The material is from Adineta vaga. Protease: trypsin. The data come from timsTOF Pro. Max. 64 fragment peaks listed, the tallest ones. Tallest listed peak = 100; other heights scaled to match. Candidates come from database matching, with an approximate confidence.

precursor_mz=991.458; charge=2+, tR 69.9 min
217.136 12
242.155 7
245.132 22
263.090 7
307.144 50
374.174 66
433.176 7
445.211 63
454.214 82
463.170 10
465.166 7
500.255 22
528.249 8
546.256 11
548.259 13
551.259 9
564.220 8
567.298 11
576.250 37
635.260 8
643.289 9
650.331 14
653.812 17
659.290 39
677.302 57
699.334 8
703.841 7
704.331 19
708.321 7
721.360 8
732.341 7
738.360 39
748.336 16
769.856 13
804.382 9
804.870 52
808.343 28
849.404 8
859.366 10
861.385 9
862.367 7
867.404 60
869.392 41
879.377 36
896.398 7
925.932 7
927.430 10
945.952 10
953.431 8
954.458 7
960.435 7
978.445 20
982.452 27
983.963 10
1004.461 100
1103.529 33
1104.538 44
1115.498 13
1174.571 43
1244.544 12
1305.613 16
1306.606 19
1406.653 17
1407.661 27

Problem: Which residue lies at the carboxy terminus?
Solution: The residue is lysine (K).

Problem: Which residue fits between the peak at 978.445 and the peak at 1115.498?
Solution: They sit 137.053 apart, and that matches histidine (H) (residue mass 137.059).

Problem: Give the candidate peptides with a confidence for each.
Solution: MLEAMTMAVHEGNIFC(cam)K [very high]

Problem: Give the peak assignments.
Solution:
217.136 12 a_2
242.155 7 unknown
245.132 22 b_2
263.090 7 unknown
307.144 50 y_2
374.174 66 b_3
433.176 7 int. EAMT
445.211 63 b_4
454.214 82 y_3
463.170 10 unknown
465.166 7 unknown
500.255 22 unknown
528.249 8 unknown
546.256 11 unknown
548.259 13 a_5
551.259 9 unknown
564.220 8 unknown
567.298 11 y_4
576.250 37 b_5
635.260 8 unknown
643.289 9 unknown
650.331 14 unknown
653.812 17 unknown
659.290 39 b_6-H2O
677.302 57 b_6
699.334 8 unknown
703.841 7 unknown
704.331 19 unknown
708.321 7 unknown
721.360 8 unknown
732.341 7 unknown
738.360 39 y_6
748.336 16 unknown
769.856 13 unknown
804.382 9 unknown
804.870 52 y_14^2
808.343 28 b_7
849.404 8 unknown
859.366 10 unknown
861.385 9 unknown
862.367 7 unknown
867.404 60 y_7
869.392 41 y_15^2
879.377 36 b_8
896.398 7 unknown
925.932 7 y_16^2
927.430 10 unknown
945.952 10 unknown
953.431 8 unknown
954.458 7 unknown
960.435 7 b_9-H2O
978.445 20 b_9
982.452 27 precursor-H2O^2
983.963 10 unknown
1004.461 100 y_8
1103.529 33 y_9
1104.538 44 y_9 13C
1115.498 13 b_10
1174.571 43 y_10
1244.544 12 b_11
1305.613 16 y_11
1306.606 19 y_11 13C
1406.653 17 y_12
1407.661 27 y_12 13C